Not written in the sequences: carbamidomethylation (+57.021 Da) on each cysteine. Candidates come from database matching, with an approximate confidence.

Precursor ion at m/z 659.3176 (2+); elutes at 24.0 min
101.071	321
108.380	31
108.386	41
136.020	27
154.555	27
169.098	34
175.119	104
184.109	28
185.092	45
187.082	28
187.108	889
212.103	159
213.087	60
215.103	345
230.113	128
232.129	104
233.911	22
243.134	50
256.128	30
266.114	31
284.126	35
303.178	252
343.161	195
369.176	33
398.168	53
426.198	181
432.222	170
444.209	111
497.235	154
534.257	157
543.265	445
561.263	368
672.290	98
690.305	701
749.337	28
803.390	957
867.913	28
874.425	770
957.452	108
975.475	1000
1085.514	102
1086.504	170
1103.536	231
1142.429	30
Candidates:
- DVQTALEEEQR (99%)
Bonds covered: 9 of 10; Protein match: Myosin heavy chain, muscle (ANN_16030, A0ABQ8SHU0); Position in protein: 2336-2346; Species: Periplaneta americana; Order not shown by the fragments: D1-V2
Fragment ions: {"y1 +R": 175.119, "y2 +Q": 303.178, "y3 +E": 432.222, "y4 +E": 561.263, "y5 +E": 690.305, "y6 +L": 803.390, "y7 +A": 874.425, "y8 +T": 975.475, "y9 +Q": 1103.536, "b2 +DV": 215.103, "b3 +Q": 343.161, "b4 +T": 444.209, "y5-H2O": 672.290, "y9-H2O": 1085.514, "y9-NH3": 1086.504, "y9-H2O 2+": 543.265, "b4-H2O": 426.198, "b5-H2O": 497.235, "a2": 187.108, "int QT-H2O": 212.103, "int QT": 230.113, "int LE": 243.134, "Q immonium": 101.071}

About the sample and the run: Sample source (organism): Periplaneta americana. Sample details: material: brain tissue; treatment: commercial pesticide (Laxman Rekha). Cleaved with trypsin. How were the spectra acquired? On Q Exactive, using HCD.